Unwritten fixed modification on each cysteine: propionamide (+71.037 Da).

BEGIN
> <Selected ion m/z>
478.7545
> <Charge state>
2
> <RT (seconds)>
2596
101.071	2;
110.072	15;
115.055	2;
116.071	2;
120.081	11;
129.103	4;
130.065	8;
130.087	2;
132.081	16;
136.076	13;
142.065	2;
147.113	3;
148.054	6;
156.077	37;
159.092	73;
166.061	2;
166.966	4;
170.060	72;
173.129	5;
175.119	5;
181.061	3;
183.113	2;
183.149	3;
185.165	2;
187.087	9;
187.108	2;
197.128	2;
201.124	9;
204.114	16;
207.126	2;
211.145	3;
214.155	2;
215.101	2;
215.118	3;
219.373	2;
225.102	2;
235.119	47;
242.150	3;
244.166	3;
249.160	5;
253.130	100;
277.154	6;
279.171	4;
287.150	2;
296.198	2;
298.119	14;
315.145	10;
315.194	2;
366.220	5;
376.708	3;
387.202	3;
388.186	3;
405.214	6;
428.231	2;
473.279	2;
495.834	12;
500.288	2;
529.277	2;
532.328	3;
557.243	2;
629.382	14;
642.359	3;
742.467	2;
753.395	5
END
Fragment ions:
immonium Q	101.071
immonium H	110.072
immonium Y	136.076
y1	156.077
immonium W	159.092
internal IP-CO	183.149
internal IP	211.145
internal QL-CO	214.155
y2-H2O	235.119
internal QL	242.150
internal LY-CO	249.160
y2	253.130
internal LY	277.154
a2	287.150
b2-NH3	298.119
b2	315.145
internal QLY	405.214
b3	428.231
y4	529.277
y5	642.359
y6-NH3	753.395
Candidates:
#1 WQLYIPH (confidence 0.95)
Formula: C48H65N11O10
Monoisotopic mass: 955.4916 Da
Error: +3.0 ppm
Share of listed intensity explained: 57%
Bonds covered: 4 of 6
Cleavage: one end was not made by the enzyme
Residues whose order the peaks leave open: W1-Q2, Y4-I5

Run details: Protein cleavage by trypsin. Which instrument? Q Exactive.